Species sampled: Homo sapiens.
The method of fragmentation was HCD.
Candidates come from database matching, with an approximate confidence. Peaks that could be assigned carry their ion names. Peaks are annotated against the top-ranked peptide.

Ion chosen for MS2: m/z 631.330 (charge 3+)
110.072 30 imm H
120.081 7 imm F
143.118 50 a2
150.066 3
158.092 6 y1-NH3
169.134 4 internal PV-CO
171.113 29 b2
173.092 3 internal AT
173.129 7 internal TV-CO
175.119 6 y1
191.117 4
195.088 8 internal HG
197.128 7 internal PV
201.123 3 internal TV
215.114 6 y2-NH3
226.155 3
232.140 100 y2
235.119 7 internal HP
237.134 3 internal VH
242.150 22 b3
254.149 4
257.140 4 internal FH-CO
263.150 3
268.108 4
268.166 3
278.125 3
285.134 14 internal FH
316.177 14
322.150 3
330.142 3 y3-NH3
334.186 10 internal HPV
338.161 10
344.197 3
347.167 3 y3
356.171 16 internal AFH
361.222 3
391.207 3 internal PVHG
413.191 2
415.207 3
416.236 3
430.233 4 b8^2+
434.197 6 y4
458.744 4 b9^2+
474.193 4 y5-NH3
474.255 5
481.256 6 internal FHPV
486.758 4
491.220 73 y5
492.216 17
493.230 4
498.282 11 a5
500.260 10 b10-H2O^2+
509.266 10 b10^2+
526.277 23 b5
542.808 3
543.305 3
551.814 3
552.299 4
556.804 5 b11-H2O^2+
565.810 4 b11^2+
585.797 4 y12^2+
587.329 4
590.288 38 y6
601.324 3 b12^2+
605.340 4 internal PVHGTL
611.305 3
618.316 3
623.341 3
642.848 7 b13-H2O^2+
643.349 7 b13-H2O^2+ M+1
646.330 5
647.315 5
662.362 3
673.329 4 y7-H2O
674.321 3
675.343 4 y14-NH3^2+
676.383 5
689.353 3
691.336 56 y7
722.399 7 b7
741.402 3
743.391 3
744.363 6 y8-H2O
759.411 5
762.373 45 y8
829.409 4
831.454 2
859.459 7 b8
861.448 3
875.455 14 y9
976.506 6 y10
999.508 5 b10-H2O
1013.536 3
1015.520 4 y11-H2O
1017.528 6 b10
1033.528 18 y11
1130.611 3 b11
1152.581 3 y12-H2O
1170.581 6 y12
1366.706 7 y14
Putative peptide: GIAFHPVHGTLATVGSDGR
Reliability: very strong
Other contenders: none found
Modified residues: none
Elemental formula: C83H130N26O25
Monoisotopic mass: 1890.9700 Da
Intensity explained: 82%
Source protein: mRNA export factor RAE1 (RAE1, P78406)
Position in protein: 278-296
Organism: Homo sapiens
Measured neutral mass: 1890.968 Da
Residues the ladder does not order: G1-I2, F4-H5, P6-V7